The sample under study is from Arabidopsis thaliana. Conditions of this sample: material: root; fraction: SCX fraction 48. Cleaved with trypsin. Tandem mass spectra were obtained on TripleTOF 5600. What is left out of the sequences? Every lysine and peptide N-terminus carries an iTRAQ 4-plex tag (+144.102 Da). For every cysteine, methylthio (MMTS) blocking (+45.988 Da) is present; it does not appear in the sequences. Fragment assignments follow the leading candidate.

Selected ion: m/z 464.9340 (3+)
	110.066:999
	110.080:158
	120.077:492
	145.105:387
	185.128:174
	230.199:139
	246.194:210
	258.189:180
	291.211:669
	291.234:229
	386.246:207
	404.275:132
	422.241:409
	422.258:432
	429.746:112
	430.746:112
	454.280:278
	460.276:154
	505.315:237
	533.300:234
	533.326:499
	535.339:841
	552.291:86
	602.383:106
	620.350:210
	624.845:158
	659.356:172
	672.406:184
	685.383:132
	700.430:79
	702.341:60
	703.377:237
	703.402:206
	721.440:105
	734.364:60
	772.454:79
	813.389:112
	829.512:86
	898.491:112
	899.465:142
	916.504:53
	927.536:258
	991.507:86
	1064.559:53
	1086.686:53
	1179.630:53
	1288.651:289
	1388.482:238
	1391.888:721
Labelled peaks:
291.211: y1
422.258: y2
535.339: y3
672.406: y4
430.746: y6^2
1064.559: y8
258.189: b1
386.246: b3
533.326: b4
620.350: b5
703.402: b6-H2O
230.199: a1
Leading candidate: IAGFSTHLMK (confident, 99%)
Mods: only the fixed ones; Molecular formula: C58[13C]6H105N15[15N]2O15S; Precursor error: -2.7 ppm; Bonds covered: 9 of 9; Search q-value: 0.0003